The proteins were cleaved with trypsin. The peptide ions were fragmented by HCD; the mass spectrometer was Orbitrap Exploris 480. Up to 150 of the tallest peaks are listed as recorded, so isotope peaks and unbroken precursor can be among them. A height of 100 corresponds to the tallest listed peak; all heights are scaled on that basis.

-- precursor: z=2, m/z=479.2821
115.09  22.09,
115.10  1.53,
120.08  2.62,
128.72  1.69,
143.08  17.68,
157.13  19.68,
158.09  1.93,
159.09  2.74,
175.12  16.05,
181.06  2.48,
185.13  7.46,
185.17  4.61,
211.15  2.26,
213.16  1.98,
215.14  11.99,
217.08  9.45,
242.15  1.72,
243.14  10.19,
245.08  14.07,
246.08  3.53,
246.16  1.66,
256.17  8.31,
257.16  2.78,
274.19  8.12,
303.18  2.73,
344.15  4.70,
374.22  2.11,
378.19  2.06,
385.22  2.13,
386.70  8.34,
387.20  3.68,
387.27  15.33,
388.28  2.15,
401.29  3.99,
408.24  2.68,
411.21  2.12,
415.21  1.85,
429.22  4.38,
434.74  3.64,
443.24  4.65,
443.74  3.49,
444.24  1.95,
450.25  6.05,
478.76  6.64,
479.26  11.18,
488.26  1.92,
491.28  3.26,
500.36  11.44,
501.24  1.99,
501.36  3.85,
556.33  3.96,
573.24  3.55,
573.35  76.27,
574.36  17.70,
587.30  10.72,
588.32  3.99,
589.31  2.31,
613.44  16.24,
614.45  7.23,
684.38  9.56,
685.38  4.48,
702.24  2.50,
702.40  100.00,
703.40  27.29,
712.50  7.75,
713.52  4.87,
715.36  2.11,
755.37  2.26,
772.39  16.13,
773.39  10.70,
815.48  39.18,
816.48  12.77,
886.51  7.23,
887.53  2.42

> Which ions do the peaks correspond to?
115.09 a2, 143.08 b2, 157.13 int. AI-28, 158.09 y1-17, 159.09 Imm-W, 175.12 y1, 185.13 int. AI, 185.17 int. LV-28, 213.16 int. LV, 215.14 int. IE-28, 243.14 int. IE, 256.17 b3, 257.16 y2-17, 274.19 y2, 385.22 b4, 387.27 y3, 388.28 y3+i, 408.24 y6^2, 411.21 int. IEW-18, 429.22 int. IEW, 556.33 y4-17, 573.35 y4, 574.36 y4+i, 684.38 b6, 702.40 y5, 703.40 y5+i, 815.48 y6, 816.48 y6+i, 886.51 y7

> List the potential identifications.
AAIEWLVR
Confidence in the match: confident
Other candidates: -
Likely co-fragmented peptide: DEVLVILR, charge 2, m/z 478.80; its peaks: 245.08 b2, 344.15 b3, 401.29 y3, 500.36 y4, 613.44 y5